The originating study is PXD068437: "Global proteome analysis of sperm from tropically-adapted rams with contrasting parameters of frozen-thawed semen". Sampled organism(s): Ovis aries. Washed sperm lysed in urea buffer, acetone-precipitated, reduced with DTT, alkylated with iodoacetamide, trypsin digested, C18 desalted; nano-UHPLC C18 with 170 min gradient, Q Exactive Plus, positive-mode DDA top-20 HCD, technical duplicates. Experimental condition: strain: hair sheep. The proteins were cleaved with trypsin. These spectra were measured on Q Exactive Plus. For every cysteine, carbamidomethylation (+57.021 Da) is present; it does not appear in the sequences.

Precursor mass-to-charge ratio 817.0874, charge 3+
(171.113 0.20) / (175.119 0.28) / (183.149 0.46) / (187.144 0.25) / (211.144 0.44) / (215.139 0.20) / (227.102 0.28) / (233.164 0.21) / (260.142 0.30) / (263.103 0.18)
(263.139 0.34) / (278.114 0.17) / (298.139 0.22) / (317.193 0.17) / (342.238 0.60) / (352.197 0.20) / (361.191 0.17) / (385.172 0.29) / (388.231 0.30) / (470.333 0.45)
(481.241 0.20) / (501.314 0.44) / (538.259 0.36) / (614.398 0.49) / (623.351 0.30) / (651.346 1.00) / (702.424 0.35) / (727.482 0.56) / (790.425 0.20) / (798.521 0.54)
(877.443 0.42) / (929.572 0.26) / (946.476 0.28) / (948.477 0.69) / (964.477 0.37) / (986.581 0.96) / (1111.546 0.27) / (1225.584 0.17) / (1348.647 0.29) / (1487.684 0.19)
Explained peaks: a2 187.14, b2 215.14, PEA internal 298.14, y3 342.24, b3 352.20, TMK internal 361.19, y4 470.33, b4 481.24, b5 538.26, a6 623.35, b6 651.35, y6 702.42, b8 877.44, b9 948.48, b10 1111.55, b11 1225.58, b13 1487.68
Match: TLHEGLPEAYNFDFITMKPIL (secure, 99%)
Monoisotopic mass: 2448.2399 Da
Share of listed intensity explained: 43%
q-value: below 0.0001
Protein's organism: Ovis aries
Neutral mass: 2448.240 Da
Likely also present: VANTPHAVSSPTADLGMALLLAAAR (3+, m/z 816.44): b2 171.11, y1 175.12, y3 317.19, y4 388.23, y5 501.31, y6 614.40, y7 727.48, b8 790.43, y8 798.52, b10 964.48, y10 986.58, b14 1348.65